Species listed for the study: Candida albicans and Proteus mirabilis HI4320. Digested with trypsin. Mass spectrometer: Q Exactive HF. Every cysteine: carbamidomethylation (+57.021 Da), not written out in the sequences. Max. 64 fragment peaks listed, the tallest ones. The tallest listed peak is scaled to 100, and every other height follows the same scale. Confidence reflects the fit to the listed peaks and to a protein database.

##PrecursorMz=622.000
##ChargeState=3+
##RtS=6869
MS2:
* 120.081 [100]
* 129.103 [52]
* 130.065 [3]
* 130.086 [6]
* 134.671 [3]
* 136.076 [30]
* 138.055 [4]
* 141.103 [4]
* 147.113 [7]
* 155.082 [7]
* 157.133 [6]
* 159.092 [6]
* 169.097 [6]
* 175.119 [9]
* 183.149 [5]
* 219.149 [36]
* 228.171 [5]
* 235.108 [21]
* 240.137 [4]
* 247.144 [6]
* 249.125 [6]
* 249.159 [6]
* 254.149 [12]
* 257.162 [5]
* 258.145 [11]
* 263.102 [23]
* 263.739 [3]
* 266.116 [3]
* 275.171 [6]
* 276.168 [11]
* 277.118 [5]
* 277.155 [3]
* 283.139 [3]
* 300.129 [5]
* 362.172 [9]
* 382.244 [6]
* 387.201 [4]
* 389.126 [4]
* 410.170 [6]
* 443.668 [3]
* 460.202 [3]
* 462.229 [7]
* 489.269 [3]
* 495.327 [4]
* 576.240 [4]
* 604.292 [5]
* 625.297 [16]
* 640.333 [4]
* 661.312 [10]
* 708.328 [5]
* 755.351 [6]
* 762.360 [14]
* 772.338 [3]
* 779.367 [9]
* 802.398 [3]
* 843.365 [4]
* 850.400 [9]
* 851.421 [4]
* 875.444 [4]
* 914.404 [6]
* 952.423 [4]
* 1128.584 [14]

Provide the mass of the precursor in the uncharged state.
1862.978 Da, from (m/z − 1.00728) × 3.

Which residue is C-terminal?
Lysine (K)

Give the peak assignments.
{"147.113": "y1 +K", "275.171": "y2 +Q", "489.269": "y4 +DV", "604.292": "y5 +D", "661.312": "y6 +G", "762.360": "y7 +T", "875.444": "y8 +I", "1128.584": "y11 +PGV", "247.144": "b2 +VF", "362.172": "b3 +D", "129.103": "y1-H2O", "130.086": "y1-NH3", "257.162": "y2-H2O", "258.145": "y2-NH3", "219.149": "a2", "254.149": "internal PGV", "382.244": "internal VKPG", "410.170": "internal FDF", "120.081": "imm. F"}

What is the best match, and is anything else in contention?
#1 VFDFVKPGVITGDDVQK	high
Probable second peptide in the scan: FEANNVYLAAM[Oxidation]YGETR, 3+, precursor 622.29. Ions: y1 175.119, y2 276.168, b2 277.118, y4 462.229, b5 576.240, y7 843.365, y8 914.404